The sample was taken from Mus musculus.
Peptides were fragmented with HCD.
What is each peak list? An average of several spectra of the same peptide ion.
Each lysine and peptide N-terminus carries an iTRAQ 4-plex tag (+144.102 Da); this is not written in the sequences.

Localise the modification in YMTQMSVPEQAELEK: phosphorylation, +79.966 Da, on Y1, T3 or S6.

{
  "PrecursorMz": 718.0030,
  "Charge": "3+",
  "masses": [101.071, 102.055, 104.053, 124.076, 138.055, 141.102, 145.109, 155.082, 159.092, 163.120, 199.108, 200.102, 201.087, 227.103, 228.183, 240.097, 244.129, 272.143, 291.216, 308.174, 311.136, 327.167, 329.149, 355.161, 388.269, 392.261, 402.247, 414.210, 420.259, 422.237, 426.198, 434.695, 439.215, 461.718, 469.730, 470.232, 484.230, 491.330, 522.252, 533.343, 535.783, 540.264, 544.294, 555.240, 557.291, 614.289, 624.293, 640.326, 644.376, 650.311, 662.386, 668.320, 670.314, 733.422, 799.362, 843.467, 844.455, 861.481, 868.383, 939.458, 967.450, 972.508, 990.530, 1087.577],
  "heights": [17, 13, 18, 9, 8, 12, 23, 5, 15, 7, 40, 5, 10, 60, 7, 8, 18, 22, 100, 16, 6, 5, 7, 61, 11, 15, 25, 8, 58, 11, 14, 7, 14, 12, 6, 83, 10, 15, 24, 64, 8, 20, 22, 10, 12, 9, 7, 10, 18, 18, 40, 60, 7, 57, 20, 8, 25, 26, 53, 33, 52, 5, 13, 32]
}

The modified residue is S6: YMTQMS[Phospho]VPEQAELEK. The observation of b3 at 540.264, b4 at 668.320 and b5 at 799.362 is consistent with S6 and inconsistent with T3. A modification at S6 accounts for b3 at 540.264, b4 at 668.320 and b5 at 799.362, whereas one at Y1 does not.

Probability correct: 99%
Assigned peaks: 101.07 imm Q; 102.06 imm E; 104.05 imm M; 145.11 intact tag; 199.11 int(PE-CO); 200.10 int(QA); 201.09 int(AE); 227.10 int(PE); 291.22 y1; 308.17 b1; 311.14 int(EQA-H2O); 329.15 int(EQA); 355.16 int(PEQ); 402.25 y2-H2O; 420.26 y2; 422.24 y6-H2O^2; 426.20 int(PEQA); 439.22 b2; 522.25 b3-H2O; 533.34 y3; 535.78 y8-NH3^2; 540.26 b3; 544.29 y8^2; 555.24 int(PEQAE); 640.33 a4; 644.38 y4-H2O; 650.31 b4-H2O; 662.39 y4; 668.32 b4; 733.42 y5; 799.36 b5; 843.47 y6-H2O; 844.46 y6-NH3; 861.48 y6; 868.38 b6-H3PO4; 967.45 b7-H3PO4; 972.51 y7-H2O; 990.53 y7; 1087.58 y8